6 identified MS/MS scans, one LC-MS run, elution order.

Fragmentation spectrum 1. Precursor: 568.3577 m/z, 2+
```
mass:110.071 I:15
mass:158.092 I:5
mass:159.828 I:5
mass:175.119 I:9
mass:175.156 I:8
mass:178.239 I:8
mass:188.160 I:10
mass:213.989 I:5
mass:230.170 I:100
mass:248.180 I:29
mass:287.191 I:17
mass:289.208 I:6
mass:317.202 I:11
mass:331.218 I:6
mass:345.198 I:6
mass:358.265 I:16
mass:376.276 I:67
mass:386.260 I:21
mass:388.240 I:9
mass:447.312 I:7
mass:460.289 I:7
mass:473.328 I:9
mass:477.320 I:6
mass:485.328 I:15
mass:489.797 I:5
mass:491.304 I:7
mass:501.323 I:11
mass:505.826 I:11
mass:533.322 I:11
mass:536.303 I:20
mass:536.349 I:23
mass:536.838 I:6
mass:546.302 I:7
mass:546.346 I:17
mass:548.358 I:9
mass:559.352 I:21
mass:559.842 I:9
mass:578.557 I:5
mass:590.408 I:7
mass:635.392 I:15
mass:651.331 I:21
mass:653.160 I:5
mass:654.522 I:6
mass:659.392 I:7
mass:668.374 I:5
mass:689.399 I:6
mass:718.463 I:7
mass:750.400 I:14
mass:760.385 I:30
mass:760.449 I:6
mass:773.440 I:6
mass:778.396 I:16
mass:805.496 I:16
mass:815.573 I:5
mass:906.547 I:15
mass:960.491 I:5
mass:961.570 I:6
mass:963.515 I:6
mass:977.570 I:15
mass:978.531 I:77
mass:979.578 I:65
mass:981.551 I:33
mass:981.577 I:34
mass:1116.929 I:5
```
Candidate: [+229.1629]-TGISTAK[+229.1629] (prob. 0.99)
Annotated peaks:
m/z 230.170: tag ion
m/z 331.218: b(1)
m/z 358.265: y(1)-H2O
m/z 376.276: y(1)
m/z 388.240: b(2)
m/z 447.312: y(2)
m/z 473.328: a(3)
m/z 501.323: b(3)
m/z 548.358: y(3)
m/z 559.352: p-H2O(2+)
m/z 559.842: p-NH3(2+)
m/z 635.392: y(4)
m/z 689.399: b(5)
m/z 805.496: y(6)

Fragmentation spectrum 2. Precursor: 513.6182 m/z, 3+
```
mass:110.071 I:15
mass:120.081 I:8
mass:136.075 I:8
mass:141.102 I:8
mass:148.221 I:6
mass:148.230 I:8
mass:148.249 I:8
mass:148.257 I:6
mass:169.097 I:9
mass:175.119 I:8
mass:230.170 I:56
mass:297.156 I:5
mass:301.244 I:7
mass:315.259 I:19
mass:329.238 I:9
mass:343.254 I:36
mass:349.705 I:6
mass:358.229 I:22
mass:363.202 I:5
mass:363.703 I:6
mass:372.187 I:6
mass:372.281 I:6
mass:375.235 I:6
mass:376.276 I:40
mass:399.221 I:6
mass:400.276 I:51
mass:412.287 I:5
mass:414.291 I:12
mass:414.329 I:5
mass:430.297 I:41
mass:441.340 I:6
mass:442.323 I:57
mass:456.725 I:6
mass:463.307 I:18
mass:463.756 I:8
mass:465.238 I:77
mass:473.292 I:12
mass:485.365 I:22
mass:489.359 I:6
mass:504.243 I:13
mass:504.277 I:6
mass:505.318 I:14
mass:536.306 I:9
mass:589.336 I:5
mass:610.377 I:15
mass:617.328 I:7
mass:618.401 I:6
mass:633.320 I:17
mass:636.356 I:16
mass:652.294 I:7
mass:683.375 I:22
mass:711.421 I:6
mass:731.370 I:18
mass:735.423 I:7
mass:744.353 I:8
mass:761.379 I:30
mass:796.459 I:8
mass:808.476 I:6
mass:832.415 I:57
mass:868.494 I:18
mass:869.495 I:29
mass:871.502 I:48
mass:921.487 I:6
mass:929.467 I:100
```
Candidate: [+229.1629]-NC[+57.0215]LNPTFSK[+229.1629] (prob. 0.99)
Annotated peaks:
m/z 120.081: immonium F
m/z 230.170: tag ion
m/z 376.276: y(1)
m/z 463.307: y(2)
m/z 504.243: b(2)
m/z 589.336: a(3)
m/z 610.377: y(3)
m/z 617.328: b(3)
m/z 711.421: y(4)
m/z 731.370: b(4)
m/z 808.476: y(5)
m/z 929.467: b(6)

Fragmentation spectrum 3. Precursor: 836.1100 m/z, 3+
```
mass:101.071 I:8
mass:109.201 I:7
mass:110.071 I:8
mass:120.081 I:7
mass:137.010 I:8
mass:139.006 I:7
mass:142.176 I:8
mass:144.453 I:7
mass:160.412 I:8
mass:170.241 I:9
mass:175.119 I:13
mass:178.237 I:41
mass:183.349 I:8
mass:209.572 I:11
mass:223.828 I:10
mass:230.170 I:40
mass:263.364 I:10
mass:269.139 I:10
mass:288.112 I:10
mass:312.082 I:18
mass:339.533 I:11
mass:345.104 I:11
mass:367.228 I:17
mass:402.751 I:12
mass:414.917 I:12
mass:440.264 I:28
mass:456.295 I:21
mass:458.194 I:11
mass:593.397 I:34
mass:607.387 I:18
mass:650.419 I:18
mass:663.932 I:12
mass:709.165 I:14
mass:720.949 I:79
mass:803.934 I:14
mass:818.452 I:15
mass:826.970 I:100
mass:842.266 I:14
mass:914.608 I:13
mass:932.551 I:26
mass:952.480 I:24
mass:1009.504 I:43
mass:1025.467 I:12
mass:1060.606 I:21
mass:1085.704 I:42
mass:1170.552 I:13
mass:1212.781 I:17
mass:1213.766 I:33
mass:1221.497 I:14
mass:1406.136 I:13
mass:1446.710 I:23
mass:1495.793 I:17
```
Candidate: [+229.1629]-HLLGPGQQPGPWGPEQASPPAR (prob. 0.90)
Annotated peaks:
m/z 101.071: immonium Q
m/z 110.071: immonium H
m/z 175.119: y(1)
m/z 230.170: tag ion
m/z 367.228: b(1)
m/z 402.751: b(6)(2+)
m/z 440.264: y(4)
m/z 593.397: b(3)
m/z 650.419: b(4)
m/z 932.551: b(7)
m/z 952.480: y(9)
m/z 1009.504: y(10)
m/z 1060.606: b(8)
m/z 1446.710: y(14)

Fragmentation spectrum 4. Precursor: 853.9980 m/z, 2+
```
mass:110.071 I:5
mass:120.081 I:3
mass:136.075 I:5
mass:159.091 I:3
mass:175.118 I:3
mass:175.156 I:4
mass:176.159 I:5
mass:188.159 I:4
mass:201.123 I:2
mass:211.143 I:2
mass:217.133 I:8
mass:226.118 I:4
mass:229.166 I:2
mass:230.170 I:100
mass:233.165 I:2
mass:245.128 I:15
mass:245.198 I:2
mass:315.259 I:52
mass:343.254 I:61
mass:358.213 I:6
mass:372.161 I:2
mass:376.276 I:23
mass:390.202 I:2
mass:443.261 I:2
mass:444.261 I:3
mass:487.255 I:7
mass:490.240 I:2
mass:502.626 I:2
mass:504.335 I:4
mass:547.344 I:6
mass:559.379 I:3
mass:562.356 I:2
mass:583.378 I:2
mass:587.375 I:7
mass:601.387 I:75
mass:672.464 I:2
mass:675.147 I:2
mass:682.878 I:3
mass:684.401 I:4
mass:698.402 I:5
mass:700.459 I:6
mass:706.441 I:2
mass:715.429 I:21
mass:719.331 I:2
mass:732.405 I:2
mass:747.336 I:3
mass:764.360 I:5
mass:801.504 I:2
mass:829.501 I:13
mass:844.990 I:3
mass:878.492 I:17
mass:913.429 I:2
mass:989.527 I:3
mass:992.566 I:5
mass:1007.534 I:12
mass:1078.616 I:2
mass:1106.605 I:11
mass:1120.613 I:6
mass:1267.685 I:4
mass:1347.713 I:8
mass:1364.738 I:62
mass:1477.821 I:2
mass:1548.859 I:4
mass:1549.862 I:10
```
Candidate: [+229.1629]-IPFIEYNPQK[+229.1629] (prob. 0.99)
Annotated peaks:
m/z 120.081: immonium F
m/z 136.075: immonium Y
m/z 217.133: internal-PF-CO
m/z 226.118: internal-PQ
m/z 230.170: tag ion
m/z 245.128: internal-PF
m/z 315.259: a(1)
m/z 343.254: b(1)
m/z 358.213: internal-PFI
m/z 376.276: y(1)
m/z 390.202: internal-FIE
m/z 487.255: internal-PFIE
m/z 504.335: y(2)
m/z 559.379: a(3)
m/z 583.378: y(3)-H2O
m/z 587.375: b(3)
m/z 601.387: y(3)
m/z 672.464: a(4)
m/z 682.878: y(9)(2+)
m/z 698.402: y(4)-NH3
m/z 700.459: b(4)
m/z 715.429: y(4)
m/z 764.360: internal-PFIEYN
m/z 801.504: a(5)
m/z 829.501: b(5)
m/z 844.990: p-H2O(2+)
m/z 878.492: y(5)
m/z 989.527: y(6)-H2O
m/z 992.566: b(6)
m/z 1007.534: y(6)
m/z 1078.616: a(7)
m/z 1106.605: b(7)
m/z 1120.613: y(7)
m/z 1267.685: y(8)
m/z 1347.713: y(9)-NH3
m/z 1364.738: y(9)

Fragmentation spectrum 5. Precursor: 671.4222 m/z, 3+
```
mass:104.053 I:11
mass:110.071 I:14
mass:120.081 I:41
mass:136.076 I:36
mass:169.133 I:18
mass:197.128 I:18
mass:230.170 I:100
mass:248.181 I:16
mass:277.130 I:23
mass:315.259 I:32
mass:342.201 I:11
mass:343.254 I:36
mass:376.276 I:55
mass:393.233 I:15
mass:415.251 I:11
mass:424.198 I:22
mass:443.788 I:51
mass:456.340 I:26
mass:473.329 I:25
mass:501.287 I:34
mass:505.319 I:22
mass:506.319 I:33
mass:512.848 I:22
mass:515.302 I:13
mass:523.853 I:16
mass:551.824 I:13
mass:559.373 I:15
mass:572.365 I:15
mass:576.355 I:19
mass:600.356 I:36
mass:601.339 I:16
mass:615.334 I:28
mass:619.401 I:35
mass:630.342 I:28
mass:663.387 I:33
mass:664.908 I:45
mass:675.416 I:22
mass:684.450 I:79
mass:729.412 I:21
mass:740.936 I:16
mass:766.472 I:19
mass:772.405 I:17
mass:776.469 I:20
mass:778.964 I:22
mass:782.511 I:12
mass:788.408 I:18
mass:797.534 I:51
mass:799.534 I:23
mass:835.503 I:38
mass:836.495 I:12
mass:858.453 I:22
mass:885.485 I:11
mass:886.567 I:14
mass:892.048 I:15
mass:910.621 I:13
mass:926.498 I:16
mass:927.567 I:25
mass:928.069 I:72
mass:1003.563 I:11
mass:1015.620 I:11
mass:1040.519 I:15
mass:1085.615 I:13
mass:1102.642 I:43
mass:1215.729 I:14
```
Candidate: [+229.1629]-IILDLISESPIK[+229.1629]GR (prob. 0.99)
Annotated peaks:
m/z 230.170: tag ion
m/z 315.259: a(1)
m/z 342.201: internal-ILD
m/z 343.254: b(1)
m/z 443.788: y(6)(2+)
m/z 456.340: b(2)
m/z 551.824: y(8)(2+)
m/z 664.908: y(10)(2+)
m/z 684.450: b(4)
m/z 778.964: y(12)(2+)
m/z 782.511: y(5)-NH3
m/z 797.534: b(5)
m/z 799.534: y(5)
m/z 835.503: y(13)(2+)
m/z 886.567: y(6)
m/z 910.621: b(6)
m/z 1015.620: y(7)
m/z 1085.615: y(8)-NH3
m/z 1102.642: y(8)
m/z 1215.729: y(9)

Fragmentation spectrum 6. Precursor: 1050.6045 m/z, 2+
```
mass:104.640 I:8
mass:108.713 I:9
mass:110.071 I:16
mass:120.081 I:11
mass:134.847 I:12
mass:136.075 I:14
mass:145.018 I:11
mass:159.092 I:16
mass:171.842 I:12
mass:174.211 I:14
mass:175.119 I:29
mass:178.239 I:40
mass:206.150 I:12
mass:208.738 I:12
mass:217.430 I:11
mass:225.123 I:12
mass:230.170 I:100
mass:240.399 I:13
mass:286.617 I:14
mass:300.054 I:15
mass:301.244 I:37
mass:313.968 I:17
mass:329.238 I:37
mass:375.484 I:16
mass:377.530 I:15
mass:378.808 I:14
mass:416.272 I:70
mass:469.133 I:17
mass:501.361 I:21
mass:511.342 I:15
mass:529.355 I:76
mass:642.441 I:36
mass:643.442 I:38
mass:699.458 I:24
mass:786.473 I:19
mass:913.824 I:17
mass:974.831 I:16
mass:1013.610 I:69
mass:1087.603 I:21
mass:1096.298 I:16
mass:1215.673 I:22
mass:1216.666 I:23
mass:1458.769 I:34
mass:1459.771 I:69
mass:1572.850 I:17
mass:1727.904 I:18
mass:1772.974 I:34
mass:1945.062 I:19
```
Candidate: [+229.1629]-VSLLGWSDGGITALIAAAR (prob. 0.99)
Annotated peaks:
m/z 159.092: immonium W
m/z 175.119: y(1)
m/z 230.170: tag ion
m/z 301.244: a(1)
m/z 329.238: b(1)
m/z 416.272: b(2)
m/z 501.361: a(3)
m/z 511.342: b(3)-H2O
m/z 529.355: b(3)
m/z 642.441: b(4)
m/z 699.458: b(5)
m/z 786.473: y(8)
m/z 1013.610: y(11)
m/z 1087.603: b(8)
m/z 1215.673: y(13)
m/z 1216.666: y(13) isotope
m/z 1458.769: y(15)

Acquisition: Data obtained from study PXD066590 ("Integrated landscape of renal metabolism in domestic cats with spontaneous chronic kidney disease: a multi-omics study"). The sample is from Felis catus. Sample conditions: material: kidney medulla. Digestion protease: trypsin. Instrument | Orbitrap Fusion Lumos.